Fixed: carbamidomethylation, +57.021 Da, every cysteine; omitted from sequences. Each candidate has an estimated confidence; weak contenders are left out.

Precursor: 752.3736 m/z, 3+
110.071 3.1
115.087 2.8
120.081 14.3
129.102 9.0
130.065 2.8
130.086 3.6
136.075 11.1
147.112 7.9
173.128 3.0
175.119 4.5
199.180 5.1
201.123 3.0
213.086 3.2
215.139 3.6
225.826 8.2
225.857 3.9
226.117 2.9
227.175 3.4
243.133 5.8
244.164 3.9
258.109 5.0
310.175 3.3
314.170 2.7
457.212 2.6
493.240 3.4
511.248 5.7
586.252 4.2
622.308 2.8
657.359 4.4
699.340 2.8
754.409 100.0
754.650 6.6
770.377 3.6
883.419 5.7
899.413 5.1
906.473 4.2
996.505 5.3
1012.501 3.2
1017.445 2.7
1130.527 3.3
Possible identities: {"EWTEQETLLLLEALEM[+15.9949]YK": "99%"}
Mods: oxidation on M16
Theoretical neutral mass: 2254.1079 Da
Mass error: -4.0 ppm
Bond coverage: 10 of 17
Residues whose order the peaks leave open: E1-L8
Fragment ions:
y1 147.112
y2 310.175
y3 457.212
y4 586.252
y5 699.340
y6 770.377
y7 899.413
y8 1012.501
b8 1017.445
b9 1130.527
y1-H2O 129.102
y1-NH3 130.086
immonium Y 136.075

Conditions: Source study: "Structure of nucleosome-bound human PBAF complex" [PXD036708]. The specimen is from Homo sapiens. Sample conditions: strain: Expi293F; material: purified recombinant PBAF complex bound to acetylated nucleosome; treatment: DSS cross-linking with ADP-BeF3. The enzyme used for digestion was trypsin. Instrument: Q Exactive, HCD.